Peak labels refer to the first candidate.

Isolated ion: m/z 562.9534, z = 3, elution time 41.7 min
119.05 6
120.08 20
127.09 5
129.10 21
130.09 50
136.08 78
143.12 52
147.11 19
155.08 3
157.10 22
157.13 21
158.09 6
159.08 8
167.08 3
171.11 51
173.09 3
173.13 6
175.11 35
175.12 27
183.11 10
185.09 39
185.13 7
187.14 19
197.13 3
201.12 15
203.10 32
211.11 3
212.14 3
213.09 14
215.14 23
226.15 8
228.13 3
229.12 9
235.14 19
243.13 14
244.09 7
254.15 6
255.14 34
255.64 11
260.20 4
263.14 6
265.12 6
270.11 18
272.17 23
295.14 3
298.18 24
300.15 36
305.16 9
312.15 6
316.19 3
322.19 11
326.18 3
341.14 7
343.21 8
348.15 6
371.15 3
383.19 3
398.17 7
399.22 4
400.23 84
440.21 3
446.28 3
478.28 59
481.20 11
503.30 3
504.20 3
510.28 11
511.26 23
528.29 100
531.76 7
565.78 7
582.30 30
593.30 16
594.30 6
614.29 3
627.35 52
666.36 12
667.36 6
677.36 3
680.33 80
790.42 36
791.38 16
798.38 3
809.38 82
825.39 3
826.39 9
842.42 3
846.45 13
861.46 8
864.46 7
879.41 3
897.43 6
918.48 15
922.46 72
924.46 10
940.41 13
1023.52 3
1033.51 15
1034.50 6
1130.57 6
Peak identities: y1-NH3 (158.09) | a2 (173.09) | y1 (175.12) | y2-NH3 (255.14) | y2 (272.17) | b3 (300.15) | y4 (400.23) | y5-H2O (511.26) | y10++ (565.78) | y11++ (594.30) | y10 (1130.57)
Proposed peptides:
1. AEVLSGKESAWEAGPR [85%]
2. anything else [15%]
Theoretical neutral mass: 1685.8373 Da; Share of listed intensity explained: 15%; Bonds covered: 6 of 15; From protein: Peroxin-5 (PANT1444_LOCUS15671, A0A7S0F2R6); Location: 111-126

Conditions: This sample is of Phaeocystis antarctica origin. Cleaved with trypsin. Measurements were performed with Q Exactive as the instrument.